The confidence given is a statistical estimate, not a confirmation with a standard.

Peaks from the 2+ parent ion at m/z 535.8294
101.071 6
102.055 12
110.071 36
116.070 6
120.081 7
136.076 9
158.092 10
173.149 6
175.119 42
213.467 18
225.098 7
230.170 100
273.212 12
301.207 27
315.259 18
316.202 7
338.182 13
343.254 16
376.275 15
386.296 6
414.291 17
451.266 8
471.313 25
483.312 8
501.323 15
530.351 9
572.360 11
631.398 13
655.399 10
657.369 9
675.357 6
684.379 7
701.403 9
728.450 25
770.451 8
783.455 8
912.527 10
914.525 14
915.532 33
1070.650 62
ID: [+229.1629]-ALGPSQLR
Estimated probability: 99%
Error: -0.4 ppm; Cleavages seen: 6 of 7; Protein: Galactoside alpha-(1,2)-fucosyltransferase 2 (FUT2, Q10981); Location: 54-61; Taxon: Homo sapiens; Neutral mass: 1069.644 Da; Stretches of unproven order: P4-S5
Fragment ions: y1 = 175.119; y6 = 657.369; y7 = 770.451; b1 = 301.207; b2 = 414.291; b3 = 471.313; b5 = 655.399; b6 = 783.455; y1-NH3 = 158.092; a1 = 273.212; a2 = 386.296; prec = 1070.650; imm Q = 101.071; tag ion = 230.170

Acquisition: Sample from Homo sapiens. Protein cleavage by trypsin. Instrument for these spectra: Q Exactive HF-X. Note that fragments of known charge are reported as if singly charged.